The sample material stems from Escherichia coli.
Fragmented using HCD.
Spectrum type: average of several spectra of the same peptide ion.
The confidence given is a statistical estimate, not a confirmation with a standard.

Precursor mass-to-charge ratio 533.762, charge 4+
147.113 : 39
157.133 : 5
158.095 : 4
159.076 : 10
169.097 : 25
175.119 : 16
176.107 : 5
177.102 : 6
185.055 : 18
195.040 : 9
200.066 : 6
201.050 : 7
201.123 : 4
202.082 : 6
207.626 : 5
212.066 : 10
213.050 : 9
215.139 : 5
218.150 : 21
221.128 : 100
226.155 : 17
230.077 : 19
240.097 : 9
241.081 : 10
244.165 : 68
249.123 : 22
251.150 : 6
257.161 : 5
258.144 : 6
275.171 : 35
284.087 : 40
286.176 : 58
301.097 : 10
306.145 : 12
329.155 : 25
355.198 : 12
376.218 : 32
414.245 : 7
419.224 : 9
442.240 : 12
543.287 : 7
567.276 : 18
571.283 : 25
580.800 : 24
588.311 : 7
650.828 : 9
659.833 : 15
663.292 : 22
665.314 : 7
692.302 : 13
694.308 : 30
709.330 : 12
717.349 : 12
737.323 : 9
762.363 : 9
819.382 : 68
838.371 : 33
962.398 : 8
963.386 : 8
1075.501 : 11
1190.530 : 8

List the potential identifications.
{"DGRIEQDGTPREIYEEPK": "99%"}

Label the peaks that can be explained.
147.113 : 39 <y1>
157.133 : 5 <unassigned>
158.095 : 4 <unassigned>
159.076 : 10 <unassigned>
169.097 : 25 <unassigned>
175.119 : 16 <unassigned>
176.107 : 5 <unassigned>
177.102 : 6 <unassigned>
185.055 : 18 <unassigned>
195.040 : 9 <unassigned>
200.066 : 6 <unassigned>
201.050 : 7 <unassigned>
201.123 : 4 <unassigned>
202.082 : 6 <unassigned>
207.626 : 5 <unassigned>
212.066 : 10 <unassigned>
213.050 : 9 <unassigned>
215.139 : 5 <unassigned>
218.150 : 21 <unassigned>
221.128 : 100 <unassigned>
226.155 : 17 <y2-H2O>
230.077 : 19 <unassigned>
240.097 : 9 <unassigned>
241.081 : 10 <unassigned>
244.165 : 68 <y2>
249.123 : 22 <unassigned>
251.150 : 6 <unassigned>
257.161 : 5 <unassigned>
258.144 : 6 <unassigned>
275.171 : 35 <unassigned>
284.087 : 40 <unassigned>
286.176 : 58 <unassigned>
301.097 : 10 <unassigned>
306.145 : 12 <unassigned>
329.155 : 25 <b3>
355.198 : 12 <y3-H2O>
376.218 : 32 <unassigned>
414.245 : 7 <a4>
419.224 : 9 <unassigned>
442.240 : 12 <b4>
543.287 : 7 <a5>
567.276 : 18 <unassigned>
571.283 : 25 <b5>
580.800 : 24 <y9++>
588.311 : 7 <unassigned>
650.828 : 9 <y11-H2O++>
659.833 : 15 <y11++>
663.292 : 22 <unassigned>
665.314 : 7 <y5>
692.302 : 13 <unassigned>
694.308 : 30 <unassigned>
709.330 : 12 <unassigned>
717.349 : 12 <y12++>
737.323 : 9 <unassigned>
762.363 : 9 <unassigned>
819.382 : 68 <unassigned>
838.371 : 33 <unassigned>
962.398 : 8 <unassigned>
963.386 : 8 <unassigned>
1075.501 : 11 <unassigned>
1190.530 : 8 <unassigned>

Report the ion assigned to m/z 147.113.
It is y1 at m/z 147.113: the last residue (K), charge 1+.

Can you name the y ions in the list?
y1, y2, y5, y9, y11 and y12.

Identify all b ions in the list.
b3, b4 and b5.